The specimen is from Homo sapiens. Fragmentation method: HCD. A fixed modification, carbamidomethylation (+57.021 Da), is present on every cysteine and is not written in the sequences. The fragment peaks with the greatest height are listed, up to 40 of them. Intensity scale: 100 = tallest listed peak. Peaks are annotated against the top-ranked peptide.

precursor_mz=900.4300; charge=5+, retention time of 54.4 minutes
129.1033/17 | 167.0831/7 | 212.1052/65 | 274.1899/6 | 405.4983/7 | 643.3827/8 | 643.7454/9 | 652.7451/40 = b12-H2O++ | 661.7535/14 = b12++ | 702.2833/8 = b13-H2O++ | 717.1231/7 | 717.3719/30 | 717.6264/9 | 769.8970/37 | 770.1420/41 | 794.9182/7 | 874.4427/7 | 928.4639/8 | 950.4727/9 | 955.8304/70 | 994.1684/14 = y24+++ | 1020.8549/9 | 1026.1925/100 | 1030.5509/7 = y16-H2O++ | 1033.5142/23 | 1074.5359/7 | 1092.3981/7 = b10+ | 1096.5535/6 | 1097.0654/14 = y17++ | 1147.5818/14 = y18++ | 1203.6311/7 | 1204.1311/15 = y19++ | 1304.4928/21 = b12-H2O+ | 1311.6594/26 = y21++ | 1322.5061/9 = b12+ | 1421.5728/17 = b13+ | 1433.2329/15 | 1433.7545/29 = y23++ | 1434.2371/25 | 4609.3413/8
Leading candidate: GDEDTKDDSEETVPNPFSQLTDQELEEYKKEVERKKLE (prob. 0.60) / something else (prob. 0.40)
Neutral mass: 4497.114 Da